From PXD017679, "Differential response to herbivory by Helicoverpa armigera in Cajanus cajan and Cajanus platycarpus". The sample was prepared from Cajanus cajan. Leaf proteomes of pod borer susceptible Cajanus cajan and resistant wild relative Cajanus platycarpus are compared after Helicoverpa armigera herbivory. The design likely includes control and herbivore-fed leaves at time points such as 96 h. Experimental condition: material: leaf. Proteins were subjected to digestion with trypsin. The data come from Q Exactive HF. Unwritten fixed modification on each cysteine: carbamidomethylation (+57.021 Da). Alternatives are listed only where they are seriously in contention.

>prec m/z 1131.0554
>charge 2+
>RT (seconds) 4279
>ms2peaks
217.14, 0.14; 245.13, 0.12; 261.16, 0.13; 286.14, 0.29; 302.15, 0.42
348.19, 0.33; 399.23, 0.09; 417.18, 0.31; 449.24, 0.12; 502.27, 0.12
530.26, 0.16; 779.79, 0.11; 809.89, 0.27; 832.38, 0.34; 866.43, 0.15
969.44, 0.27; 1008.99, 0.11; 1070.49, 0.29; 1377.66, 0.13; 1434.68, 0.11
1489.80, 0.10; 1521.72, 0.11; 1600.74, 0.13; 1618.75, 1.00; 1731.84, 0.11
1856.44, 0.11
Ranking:
- IMGLDLPSGGHLTHGYYTSGGK [0.99]
Modified residues: none
Calculated monoisotopic mass: 2260.0947 Da
Precursor mass error: +0.7 ppm
Intensity explained: 94%
Cleavages seen: 13 of 21
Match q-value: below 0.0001
Fragment assignments:
261.16,y3
348.19,y4
449.24,y5
832.38,y8
969.44,y9
1070.49,y10
1377.66,y13
1434.68,y14
1521.72,y15
1618.75,y16
809.89,y16++
1731.84,y17
866.43,y17++
1008.99,y20++
245.13,b2
302.15,b3
530.26,b5
1600.74,y16-H2O
217.14,a2
502.27,a5
286.14,int(GLD)
399.23,int(GLDL)
417.18,int(MGLD)